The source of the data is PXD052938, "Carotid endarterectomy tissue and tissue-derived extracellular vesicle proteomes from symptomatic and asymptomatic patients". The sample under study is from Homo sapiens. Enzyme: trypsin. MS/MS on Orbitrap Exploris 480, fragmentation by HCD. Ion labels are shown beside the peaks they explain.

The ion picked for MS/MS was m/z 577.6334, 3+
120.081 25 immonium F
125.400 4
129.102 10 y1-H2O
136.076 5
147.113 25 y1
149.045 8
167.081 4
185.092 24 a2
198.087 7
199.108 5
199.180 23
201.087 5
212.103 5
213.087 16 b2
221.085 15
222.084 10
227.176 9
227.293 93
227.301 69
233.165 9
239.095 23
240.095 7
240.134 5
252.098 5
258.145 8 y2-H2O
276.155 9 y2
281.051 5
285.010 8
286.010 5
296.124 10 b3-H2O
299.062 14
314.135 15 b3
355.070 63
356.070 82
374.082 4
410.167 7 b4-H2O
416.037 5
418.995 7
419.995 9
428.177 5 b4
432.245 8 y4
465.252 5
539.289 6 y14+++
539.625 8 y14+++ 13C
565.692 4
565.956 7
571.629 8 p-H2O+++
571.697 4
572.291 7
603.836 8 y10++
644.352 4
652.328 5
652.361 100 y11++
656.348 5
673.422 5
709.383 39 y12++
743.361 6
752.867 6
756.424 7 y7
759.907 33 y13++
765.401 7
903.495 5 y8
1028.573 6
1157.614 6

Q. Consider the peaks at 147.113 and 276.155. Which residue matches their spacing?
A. The spacing of 129.042 matches glutamate (E), whose residue mass is 129.043.

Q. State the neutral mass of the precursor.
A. 1729.878 Da [(m/z − 1.00728) × 3].

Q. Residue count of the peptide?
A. Residue count: 15.

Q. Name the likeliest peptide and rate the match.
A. DPTNPFRFPNIGVEK
Match confidence: 0.99
Not ruled out: none